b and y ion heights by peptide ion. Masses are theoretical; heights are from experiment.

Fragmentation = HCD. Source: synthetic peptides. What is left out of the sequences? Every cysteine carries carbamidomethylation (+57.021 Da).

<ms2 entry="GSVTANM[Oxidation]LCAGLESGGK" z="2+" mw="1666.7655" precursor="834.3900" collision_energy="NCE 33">
<mz>145.061 147.113 204.134 244.129 261.156 345.177 348.188 416.214 477.230 569.765 590.314 626.787 647.336 662.305 677.292 712.829 718.373 878.404 991.488 1138.523 1252.566 1323.603 1424.651</mz>
<intensity>4 8 14 6 27 21 69 5 42 4 15 7 70 2 6 2 63 100 72 20 33 17 7</intensity>
<ann>"b2" "y1" "y2" "b3" "y3" "b4" "y4" "b5" "y5" "y11 2+" "y6" "y12 2+" "y7" "y13 2+" "b7" "y14 2+" "y8" "y9" "y10" "y11" "y12" "y13" "y14"</ann>
</ms2>

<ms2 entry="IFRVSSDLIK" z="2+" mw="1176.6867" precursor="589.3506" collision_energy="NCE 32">
<mz>147.113 260.197 261.160 373.281 403.214 417.261 459.274 459.756 488.308 516.329 532.809 575.340 603.361 662.372 690.393 761.440 805.420 917.541 918.504 1031.588 1064.610</mz>
<intensity>51 19 2 11 10 4 1 2 1 1 2 1 1 2 2 3 100 3 83 35 1</intensity>
<ann>"y1" "y2" "b2" "y3" "b7 2+" "b3" "y8 2+" "b8 2+" "y4" "b4" "y9 2+" "y5" "b5" "y6" "b6" "y7" "b7" "y8" "b8" "b9" "y9"</ann>
</ms2>

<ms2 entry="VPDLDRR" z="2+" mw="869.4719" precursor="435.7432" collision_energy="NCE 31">
<mz>175.119 197.128 280.169 312.155 331.220 337.683 386.209 425.239 446.247 540.266 559.331 674.358 771.411</mz>
<intensity>25 3 39 3 20 11 100 1 2 11 2 4 3</intensity>
<ann>"y1" "b2" "y4 2+" "b3" "y2" "y5 2+" "y6 2+" "b4" "y3" "b5" "y4" "y5" "y6"</ann>
</ms2>

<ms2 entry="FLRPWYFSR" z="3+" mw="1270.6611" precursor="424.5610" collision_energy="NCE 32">
<mz>175.119 205.113 209.134 261.160 262.151 350.700 409.219 417.261 428.211 432.232 506.262 514.314 562.804 572.283 700.393 758.362 855.415 863.456</mz>
<intensity>30 2 3 3 25 1 71 14 9 1 50 4 100 35 23 9 35 8</intensity>
<ann>"y1" "y3 2+" "b3 2+" "b2" "y2" "b5 2+" "y3" "b3" "y6 2+" "b6 2+" "y7 2+" "b4" "y8 2+" "y4" "b5" "y5" "y6" "b6"</ann>
</ms2>

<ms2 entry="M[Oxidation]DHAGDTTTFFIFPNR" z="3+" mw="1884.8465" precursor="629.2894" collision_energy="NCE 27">
<mz>175.119 267.145 386.215 397.221 400.129 423.158 470.756 473.682 533.283 547.216 620.751 643.214 646.367 744.262 793.436 845.309 940.504 946.357 1041.552 1093.426 1240.494</mz>
<intensity>6 10 49 5 3 3 4 7 100 14 12 3 88 3 71 5 18 21 5 31 20</intensity>
<ann>"y1" "y4 2+" "y3" "y6 2+" "b3" "b8 2+" "y7 2+" "b9 2+" "y4" "b10 2+" "b11 2+" "b6" "y5" "b7" "y6" "b8" "y7" "b9" "y8" "b10" "b11"</ann>
</ms2>

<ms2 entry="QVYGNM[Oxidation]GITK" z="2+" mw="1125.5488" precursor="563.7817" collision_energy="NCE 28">
<mz>147.113 228.134 248.160 340.176 361.245 368.687 391.198 418.266 448.219 450.218 499.752 565.301 679.344 736.366 899.429 980.451 998.498</mz>
<intensity>12 19 25 1 2 2 3 9 1 53 1 10 14 66 100 1 7</intensity>
<ann>"y1" "b2" "y2" "y6 2+" "y3" "y7 2+" "b3" "y4" "b4" "y8 2+" "y9 2+" "y5" "y6" "y7" "y8" "b9" "y9"</ann>
</ms2>

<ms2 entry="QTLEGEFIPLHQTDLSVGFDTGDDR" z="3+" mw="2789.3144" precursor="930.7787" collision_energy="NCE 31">
<mz>175.119 230.114 290.146 343.198 563.242 831.871 882.359 888.413 936.940 981.427 993.482 1067.016 1068.459 1160.048 1181.543 1281.111 1296.570 1397.618 1525.677</mz>
<intensity>27 27 39 7 48 38 74 9 100 26 13 10 45 32 30 12 12 35 13</intensity>
<ann>"y1" "b2" "y2" "b3" "y5" "y15 2+" "y8" "y16 2+" "y17 2+" "y9" "y18 2+" "y19 2+" "y10" "y21 2+" "y11" "y23 2+" "y12" "y13" "y14"</ann>
</ms2>

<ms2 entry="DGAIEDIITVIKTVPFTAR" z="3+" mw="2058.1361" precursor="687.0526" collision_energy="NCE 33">
<mz>173.056 175.119 244.093 591.325 616.872 690.393 787.469 791.441 851.991 908.533 919.536 1032.620 1131.688 1232.736</mz>
<intensity>68 17 100 52 15 13 36 44 77 26 32 57 15 15</intensity>
<ann>"b2" "y1" "b3" "y5" "y11 2+" "y6" "y14 2+" "y7" "y15 2+" "y16 2+" "y8" "y9" "y10" "y11"</ann>
</ms2>